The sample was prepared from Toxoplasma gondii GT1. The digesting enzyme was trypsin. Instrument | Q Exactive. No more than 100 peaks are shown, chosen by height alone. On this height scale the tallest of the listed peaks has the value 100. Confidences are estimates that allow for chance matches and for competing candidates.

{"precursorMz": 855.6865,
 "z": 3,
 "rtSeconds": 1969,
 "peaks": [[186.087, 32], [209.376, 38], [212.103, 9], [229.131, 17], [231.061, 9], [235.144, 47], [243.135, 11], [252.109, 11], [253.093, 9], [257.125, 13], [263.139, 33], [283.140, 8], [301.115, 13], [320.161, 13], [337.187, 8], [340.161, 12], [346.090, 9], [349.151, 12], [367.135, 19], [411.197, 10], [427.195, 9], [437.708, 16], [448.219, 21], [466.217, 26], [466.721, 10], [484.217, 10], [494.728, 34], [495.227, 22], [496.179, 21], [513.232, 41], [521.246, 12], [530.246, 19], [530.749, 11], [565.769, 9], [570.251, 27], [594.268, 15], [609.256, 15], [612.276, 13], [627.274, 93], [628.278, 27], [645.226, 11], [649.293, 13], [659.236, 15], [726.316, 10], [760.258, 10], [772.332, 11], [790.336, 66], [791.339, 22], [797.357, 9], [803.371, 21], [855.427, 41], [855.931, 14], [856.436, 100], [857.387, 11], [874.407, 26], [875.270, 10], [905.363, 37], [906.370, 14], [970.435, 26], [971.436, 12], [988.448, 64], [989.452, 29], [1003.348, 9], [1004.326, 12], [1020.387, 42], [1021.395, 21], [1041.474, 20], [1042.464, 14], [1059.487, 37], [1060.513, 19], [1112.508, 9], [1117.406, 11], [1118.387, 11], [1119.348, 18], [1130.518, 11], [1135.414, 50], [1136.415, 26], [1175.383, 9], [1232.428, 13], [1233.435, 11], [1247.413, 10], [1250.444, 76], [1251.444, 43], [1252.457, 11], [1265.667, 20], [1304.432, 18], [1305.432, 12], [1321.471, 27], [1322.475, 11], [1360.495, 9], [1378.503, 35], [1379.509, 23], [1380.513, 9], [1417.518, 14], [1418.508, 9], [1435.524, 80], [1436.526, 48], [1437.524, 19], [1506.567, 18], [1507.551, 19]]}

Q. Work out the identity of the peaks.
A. 513.232: y4+, 570.251: y5+, 627.274: y6+, 790.336: y7+, 905.363: y8+, 1020.387: y9+, 1135.414: y10+, 1250.444: y11+, 1321.471: y12+, 1378.503: y13+, 1435.524: y14+, 1506.567: y15+, 263.139: b2+, 320.161: b3+, 448.219: b4+, 649.293: b7+, 803.371: b9+, 874.407: b10+, 988.448: b12+, 1059.487: b13+, 1130.518: b14+, 243.135: y2-H2O+, 609.256: y6-H2O+, 772.332: y7-H2O+, 1117.406: y10-H2O+, 1232.428: y11-H2O+, 1360.495: y13-H2O+, 1417.518: y14-H2O+, 857.387: b10-NH3+, 970.435: b12-H2O+, 1041.474: b13-H2O+, 1042.464: b13-NH3+, 1112.508: b14-H2O+, 235.144: a2+, 186.087: internal-GQ, 212.103: internal-GGP, 231.061: internal-DD, 252.109: internal-GGH, 253.093: internal-HD, 257.125: internal-AGGA, 283.140: internal-GPGA, 301.115: internal-GGAD, 340.161: internal-PGAGG, 346.090: internal-DDD, 349.151: internal-YGQ, 367.135: internal-GGHD, 411.197: internal-PGAGGA, 628.278: y6+ iso1, 791.339: y7+ iso1, 906.370: y8+ iso1, 971.436: b12-H2O+ iso1, 989.452: b12+ iso1, 1021.395: y9+ iso1, 1136.415: y10+ iso1, 1233.435: y11-H2O+ iso1, 1251.444: y11+ iso1, 1252.457: y11+ iso2, 1322.475: y12+ iso1, 1379.509: y13+ iso1, 1380.513: y13+ iso2, 1436.526: y14+ iso1, 1437.524: y14+ iso2

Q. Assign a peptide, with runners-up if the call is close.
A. VYGQSGGPGAGGAAGGADDDDYGGHDEL (confident)

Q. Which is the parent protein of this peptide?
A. Chaperonin protein BiP (TGGT1_311720, A0A125YJG4), residues 641 to 668.

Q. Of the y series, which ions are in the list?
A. y4, y5, y6, y7, y8, y9, y10, y11, y12, y13, y14 and y15.

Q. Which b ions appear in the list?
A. b2, b3, b4, b7, b9, b10, b12, b13 and b14.

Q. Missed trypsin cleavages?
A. Missed cleavages: none.